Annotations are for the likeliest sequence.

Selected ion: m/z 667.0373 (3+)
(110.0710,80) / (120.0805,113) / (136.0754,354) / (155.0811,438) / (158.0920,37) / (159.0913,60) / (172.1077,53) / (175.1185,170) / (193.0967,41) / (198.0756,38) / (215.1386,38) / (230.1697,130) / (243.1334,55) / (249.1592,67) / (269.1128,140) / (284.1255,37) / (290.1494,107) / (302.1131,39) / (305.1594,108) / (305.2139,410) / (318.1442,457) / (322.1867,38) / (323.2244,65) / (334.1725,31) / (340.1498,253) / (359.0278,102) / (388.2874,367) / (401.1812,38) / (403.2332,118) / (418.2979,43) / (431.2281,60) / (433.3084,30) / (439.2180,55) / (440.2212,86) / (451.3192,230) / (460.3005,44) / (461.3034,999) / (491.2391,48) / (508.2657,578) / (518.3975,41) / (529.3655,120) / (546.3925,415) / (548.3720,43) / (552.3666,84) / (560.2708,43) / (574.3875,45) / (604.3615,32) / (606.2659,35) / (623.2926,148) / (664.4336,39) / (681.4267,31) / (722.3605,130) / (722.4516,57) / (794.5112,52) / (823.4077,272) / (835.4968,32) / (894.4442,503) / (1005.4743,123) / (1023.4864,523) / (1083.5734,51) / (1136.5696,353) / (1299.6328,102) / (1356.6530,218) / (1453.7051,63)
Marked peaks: y1 = 175.1185, y2 = 322.1867, y3 = 508.2657, y4 = 623.2926, y5 = 722.3605, y6 = 823.4077, y7 = 894.4442, y8 = 1023.4864, y9 = 1136.5696, y10 = 1299.6328, y11 = 1356.6530, y12 = 1453.7051, b2 = 546.3925, y1-NH3 = 158.0920, y2-NH3 = 305.1594, y3-NH3 = 491.2391, y4-NH3 = 606.2659, y8-H2O = 1005.4743, y9-NH3 2+ = 560.2708, b2-NH3 = 529.3655, a2 = 518.3975, internal PG = 155.0811, internal LE-CO = 215.1386, internal LE = 243.1334, internal DW = 302.1131, internal PGY = 318.1442, internal GYL = 334.1725, internal VDW = 401.1812, internal PGYL = 431.2281, imm. F = 120.0805, imm. Y = 136.0754, imm. W = 159.0913, tag ion = 305.2139
Interpretation: LK[TMTpro]PGYLEATVDWFR, probability 0.99
Modifications: a TMTpro tag on K2
Calculated mass: 1998.0899 Da
Mass error: +0.1 ppm
Explained intensity: 63%
Bond coverage: 12 of 13
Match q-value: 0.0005
Species: Mus musculus

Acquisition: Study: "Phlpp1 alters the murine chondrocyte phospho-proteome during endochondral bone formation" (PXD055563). Species: Mus musculus. Recorded for this sample: material: chondrocytes; extract: total protein (unenriched); fraction: 12. Protease for the digest: trypsin. These spectra were measured on Orbitrap Fusion Lumos.